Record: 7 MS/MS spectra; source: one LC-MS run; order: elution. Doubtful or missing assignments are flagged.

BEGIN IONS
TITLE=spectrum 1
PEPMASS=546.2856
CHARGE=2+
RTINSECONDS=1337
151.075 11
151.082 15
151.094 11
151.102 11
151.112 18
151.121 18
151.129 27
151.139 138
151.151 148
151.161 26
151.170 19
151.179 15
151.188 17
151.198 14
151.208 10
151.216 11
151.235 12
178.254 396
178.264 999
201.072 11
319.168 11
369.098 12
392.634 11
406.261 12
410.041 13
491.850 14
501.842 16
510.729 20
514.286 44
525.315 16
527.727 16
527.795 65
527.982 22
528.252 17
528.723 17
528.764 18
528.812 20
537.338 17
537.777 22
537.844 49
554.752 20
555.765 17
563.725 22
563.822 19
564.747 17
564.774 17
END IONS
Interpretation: no confident match

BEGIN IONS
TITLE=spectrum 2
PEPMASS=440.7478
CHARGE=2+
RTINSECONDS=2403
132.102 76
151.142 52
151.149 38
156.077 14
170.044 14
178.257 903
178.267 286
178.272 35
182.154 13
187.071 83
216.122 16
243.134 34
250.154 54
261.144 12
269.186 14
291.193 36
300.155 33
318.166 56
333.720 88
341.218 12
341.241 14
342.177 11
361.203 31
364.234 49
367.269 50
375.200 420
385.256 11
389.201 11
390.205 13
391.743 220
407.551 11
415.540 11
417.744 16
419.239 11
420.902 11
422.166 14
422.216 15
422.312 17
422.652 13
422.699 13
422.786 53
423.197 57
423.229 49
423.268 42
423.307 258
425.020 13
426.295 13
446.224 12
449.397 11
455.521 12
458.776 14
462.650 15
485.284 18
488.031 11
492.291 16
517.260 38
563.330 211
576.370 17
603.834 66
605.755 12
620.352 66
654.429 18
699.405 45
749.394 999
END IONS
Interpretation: HIIAGAGEL 95%
Peak labels: y1 = 132.102, GE internal = 187.071, y2-H2O = 243.134, y2 = 261.144, y3-H2O = 300.155, y3 = 318.166, b3 = 364.234, b8²⁺ = 375.200, y4 = 389.201, y5 = 446.224, b5 = 492.291, y6 = 517.260, b6 = 563.330, b7 = 620.352, b8 = 749.394

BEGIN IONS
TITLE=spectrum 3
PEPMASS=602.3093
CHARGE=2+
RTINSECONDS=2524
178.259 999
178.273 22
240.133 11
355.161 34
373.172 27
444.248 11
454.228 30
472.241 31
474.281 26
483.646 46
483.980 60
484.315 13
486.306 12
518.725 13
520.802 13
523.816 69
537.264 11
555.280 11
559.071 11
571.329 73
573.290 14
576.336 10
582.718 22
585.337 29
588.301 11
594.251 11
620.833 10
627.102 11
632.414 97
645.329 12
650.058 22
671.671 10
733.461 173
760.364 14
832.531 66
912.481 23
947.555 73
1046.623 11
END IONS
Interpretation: unknown

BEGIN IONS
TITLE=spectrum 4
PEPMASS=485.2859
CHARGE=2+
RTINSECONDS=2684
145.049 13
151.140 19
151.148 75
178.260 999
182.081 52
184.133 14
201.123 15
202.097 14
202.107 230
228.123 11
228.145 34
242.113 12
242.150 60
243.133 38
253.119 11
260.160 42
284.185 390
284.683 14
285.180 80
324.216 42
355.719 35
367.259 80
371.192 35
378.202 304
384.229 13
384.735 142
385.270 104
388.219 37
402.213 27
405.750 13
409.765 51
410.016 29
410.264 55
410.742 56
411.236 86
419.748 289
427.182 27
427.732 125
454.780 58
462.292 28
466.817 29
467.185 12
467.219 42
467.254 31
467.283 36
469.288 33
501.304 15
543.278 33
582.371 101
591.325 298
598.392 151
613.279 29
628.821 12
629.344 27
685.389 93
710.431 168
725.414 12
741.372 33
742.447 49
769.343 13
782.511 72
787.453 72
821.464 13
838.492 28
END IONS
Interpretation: unknown

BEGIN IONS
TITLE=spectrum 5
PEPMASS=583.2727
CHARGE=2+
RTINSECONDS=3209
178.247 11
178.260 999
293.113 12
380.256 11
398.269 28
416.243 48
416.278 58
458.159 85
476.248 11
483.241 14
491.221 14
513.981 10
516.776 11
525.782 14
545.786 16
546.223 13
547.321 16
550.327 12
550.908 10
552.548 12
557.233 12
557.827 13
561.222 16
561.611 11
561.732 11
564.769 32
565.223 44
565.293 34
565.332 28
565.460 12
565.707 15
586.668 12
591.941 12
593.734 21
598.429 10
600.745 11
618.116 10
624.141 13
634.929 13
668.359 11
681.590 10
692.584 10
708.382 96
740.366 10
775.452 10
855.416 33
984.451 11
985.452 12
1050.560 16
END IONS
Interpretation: HTAWLVM[+15.9949]EY 60%
Peak labels: y2-H2O = 293.113, y3 = 458.159, y4 = 557.233, b6 = 708.382, b7 = 855.416, b8 = 984.451, b8 isotope = 985.452

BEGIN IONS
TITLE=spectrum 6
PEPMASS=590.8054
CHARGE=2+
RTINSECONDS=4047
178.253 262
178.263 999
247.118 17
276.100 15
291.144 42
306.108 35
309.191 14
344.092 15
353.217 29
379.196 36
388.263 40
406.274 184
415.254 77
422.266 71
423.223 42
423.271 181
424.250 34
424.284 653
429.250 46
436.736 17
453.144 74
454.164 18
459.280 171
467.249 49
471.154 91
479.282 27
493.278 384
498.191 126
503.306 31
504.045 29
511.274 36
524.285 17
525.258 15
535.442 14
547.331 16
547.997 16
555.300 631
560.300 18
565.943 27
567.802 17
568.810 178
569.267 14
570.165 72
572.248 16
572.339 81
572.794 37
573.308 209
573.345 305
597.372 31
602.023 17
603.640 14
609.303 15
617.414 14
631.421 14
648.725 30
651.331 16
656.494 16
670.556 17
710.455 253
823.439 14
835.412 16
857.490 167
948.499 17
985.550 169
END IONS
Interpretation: not identified

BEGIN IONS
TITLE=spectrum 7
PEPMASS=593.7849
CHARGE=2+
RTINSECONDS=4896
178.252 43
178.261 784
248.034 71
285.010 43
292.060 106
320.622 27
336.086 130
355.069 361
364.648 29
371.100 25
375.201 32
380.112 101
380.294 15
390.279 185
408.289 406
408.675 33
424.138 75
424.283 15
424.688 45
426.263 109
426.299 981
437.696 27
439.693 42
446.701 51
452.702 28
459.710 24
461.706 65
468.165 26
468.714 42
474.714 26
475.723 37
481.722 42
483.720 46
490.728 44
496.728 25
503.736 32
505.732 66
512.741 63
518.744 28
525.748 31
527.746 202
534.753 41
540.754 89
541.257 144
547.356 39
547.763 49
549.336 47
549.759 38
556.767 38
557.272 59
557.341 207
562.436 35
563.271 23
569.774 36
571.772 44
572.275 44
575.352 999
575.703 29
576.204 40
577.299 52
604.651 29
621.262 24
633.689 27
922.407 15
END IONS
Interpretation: not identified

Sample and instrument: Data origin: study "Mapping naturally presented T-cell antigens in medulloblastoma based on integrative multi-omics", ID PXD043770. Organism of origin: Homo sapiens. Recorded for this sample: material: brain tumor tissue; clinical group: medulloblastoma; extract: HLA class I immunoprecipitation (W6/32). These are peptides measured without any protease digest. The mass spectrometer used was Orbitrap Fusion Lumos, with CID as the fragmentation method.